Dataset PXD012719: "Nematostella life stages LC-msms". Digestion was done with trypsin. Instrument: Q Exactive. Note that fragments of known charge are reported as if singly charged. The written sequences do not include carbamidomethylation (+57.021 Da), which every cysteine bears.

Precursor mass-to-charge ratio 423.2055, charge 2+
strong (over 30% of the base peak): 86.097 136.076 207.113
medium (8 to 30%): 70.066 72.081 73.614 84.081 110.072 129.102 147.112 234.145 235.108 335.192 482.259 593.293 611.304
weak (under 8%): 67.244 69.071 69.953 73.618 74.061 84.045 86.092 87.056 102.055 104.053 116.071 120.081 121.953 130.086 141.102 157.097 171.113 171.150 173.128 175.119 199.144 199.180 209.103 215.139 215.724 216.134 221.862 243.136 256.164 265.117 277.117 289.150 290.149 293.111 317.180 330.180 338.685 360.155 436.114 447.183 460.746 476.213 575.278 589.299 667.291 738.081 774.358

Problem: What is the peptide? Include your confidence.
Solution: {"AYEFTSK": "confident, 99%"}

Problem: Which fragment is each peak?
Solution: Imm-Y = 136.08, a2 = 207.11, y5 = 611.30, y2 = 234.15, y1-H2O = 129.10, y4 = 482.26, Imm-K-NH3 = 84.08, y3 = 335.19, b2 = 235.11, y5-H2O = 593.29, y1 = 147.11, Imm-T = 74.06, y1-NH3 = 130.09, y2-H2O = 216.13, Imm-F = 120.08, Imm-E = 102.06, internal-YE = 293.11, y6 = 774.36, internal-YE-CO = 265.12, internal-EF = 277.12, Imm-E-H2O = 84.05, y3-H2O = 317.18

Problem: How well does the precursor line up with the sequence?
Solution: Theoretical m/z = 423.2056, thus error = -0.3 ppm.

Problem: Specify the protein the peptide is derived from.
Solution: Dual OB-containing domain-containing protein (NEMVEDRAFT_v1g245911, A7SKQ0), residues 66 to 72.

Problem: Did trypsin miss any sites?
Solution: None were missed.

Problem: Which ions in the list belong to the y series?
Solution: y1, y2, y3, y4, y5 and y6.